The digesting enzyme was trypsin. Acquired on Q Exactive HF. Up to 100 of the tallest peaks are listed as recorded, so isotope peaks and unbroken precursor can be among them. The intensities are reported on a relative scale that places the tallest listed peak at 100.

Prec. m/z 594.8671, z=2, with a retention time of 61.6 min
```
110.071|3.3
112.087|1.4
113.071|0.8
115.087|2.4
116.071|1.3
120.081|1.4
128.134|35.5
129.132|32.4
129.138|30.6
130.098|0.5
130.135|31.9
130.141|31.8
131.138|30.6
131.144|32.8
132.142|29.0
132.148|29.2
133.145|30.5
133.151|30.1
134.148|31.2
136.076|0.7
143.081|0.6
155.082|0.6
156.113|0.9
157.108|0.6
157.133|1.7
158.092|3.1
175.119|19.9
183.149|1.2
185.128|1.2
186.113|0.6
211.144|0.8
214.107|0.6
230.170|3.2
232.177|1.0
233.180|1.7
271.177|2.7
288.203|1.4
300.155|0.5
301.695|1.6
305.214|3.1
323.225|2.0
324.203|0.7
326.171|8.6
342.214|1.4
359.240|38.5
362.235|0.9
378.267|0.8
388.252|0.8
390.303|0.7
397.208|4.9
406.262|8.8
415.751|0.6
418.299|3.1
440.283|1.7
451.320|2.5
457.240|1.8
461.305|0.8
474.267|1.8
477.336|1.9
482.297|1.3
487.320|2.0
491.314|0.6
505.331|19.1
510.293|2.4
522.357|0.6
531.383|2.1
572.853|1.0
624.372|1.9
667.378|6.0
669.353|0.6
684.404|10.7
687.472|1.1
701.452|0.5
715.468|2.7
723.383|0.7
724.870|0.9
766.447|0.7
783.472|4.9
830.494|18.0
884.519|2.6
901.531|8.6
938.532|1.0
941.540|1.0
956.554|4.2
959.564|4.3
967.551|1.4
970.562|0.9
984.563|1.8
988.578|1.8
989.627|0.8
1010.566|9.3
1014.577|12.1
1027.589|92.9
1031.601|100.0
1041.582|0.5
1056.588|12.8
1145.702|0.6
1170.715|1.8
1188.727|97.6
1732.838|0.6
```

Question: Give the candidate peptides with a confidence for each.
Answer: [+304.2071]-TVPLDALR
Confidence in the match: 0.99

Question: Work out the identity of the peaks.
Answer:
112.087 immonium R-NH3
128.134 reporter ion
129.132 reporter ion
129.138 reporter ion
130.135 reporter ion
130.141 reporter ion
131.138 reporter ion
131.144 reporter ion
132.142 reporter ion
132.148 reporter ion
133.145 reporter ion
133.151 reporter ion
134.148 reporter ion
157.108 y1-H2O+
158.092 y1-NH3+
175.119 y1+
271.177 y2-NH3+
288.203 y2+
300.155 internal-LDA
305.214 cleaved tag
326.171 internal-PLD
342.214 y3-NH3+
359.240 y3+
378.267 a1+
397.208 internal-PLDA
406.262 b1+
457.240 y4-NH3+
474.267 y4+
477.336 a2+
487.320 b2-H2O+
505.331 b2+
510.293 internal-PLDAL
667.378 y6-NH3+
684.404 y6+
687.472 a4+
715.468 b4+
766.447 y7-NH3+
783.472 y7+
830.494 b5+
901.531 b6+
1188.727 precursor+